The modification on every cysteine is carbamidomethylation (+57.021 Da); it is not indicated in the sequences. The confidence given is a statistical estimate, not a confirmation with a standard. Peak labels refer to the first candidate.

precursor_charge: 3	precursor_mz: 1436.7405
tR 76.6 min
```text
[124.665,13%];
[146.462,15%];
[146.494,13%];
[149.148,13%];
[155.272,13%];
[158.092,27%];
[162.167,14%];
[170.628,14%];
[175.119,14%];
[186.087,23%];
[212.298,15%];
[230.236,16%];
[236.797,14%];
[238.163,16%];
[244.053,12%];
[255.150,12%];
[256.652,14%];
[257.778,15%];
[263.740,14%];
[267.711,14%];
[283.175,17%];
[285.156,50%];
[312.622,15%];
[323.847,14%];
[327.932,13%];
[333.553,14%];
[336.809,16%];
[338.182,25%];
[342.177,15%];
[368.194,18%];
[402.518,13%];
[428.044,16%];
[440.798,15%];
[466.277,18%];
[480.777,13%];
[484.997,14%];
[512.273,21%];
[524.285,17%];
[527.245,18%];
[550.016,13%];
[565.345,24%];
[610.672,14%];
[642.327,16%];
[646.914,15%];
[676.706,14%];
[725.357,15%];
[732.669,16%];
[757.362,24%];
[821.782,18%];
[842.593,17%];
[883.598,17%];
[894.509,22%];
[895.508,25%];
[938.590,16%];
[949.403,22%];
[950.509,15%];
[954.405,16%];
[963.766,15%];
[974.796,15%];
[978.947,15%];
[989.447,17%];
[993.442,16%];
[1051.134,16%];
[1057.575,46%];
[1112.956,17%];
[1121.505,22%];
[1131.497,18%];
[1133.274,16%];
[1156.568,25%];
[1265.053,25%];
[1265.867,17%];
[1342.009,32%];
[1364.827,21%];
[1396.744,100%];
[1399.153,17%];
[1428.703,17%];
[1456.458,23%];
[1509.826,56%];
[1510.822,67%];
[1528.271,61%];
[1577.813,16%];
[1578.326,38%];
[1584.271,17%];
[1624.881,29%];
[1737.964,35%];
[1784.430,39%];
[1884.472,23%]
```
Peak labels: 158.092 -> a2; 175.119 -> y1; 186.087 -> b2; 283.175 -> y4^2+; 285.156 -> b3; 338.182 -> y2; 342.177 -> b4; 466.277 -> y3; 512.273 -> internal PSEVV; 524.285 -> b6-H2O; 565.345 -> y4; 725.357 -> b8-H2O; 894.509 -> y7; 895.508 -> y7 isotope; 1057.575 -> y8; 1342.009 -> y37^3+; 1396.744 -> y11; 1509.826 -> y12; 1510.822 -> y12 isotope
Proposed sequence: NAVGSISNPSEVVGPITCIDSYGGPVIDLPLEYTEVVKYR
Match confidence: highly likely
Mods: only the fixed ones
Chemical formula: C192H303N47O63S
Bonds covered: 11 of 39
Source protein: Titin (TTN, Q8WZ42)
Protein positions: 27773-27812
Order not shown by the fragments: N1-A2, S5-D28, P30-E32, T34-V36

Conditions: Sample from Homo sapiens. Sample conditions: clinical group: histologically normal; time: fetal; material: heart; extract: basic reversed-phase peptide fractionation; method: basic reversed-phase fractionation, LTQ Orbitrap Elite; fraction: 25. The proteins underwent trypsin digestion. Fragmented by HCD.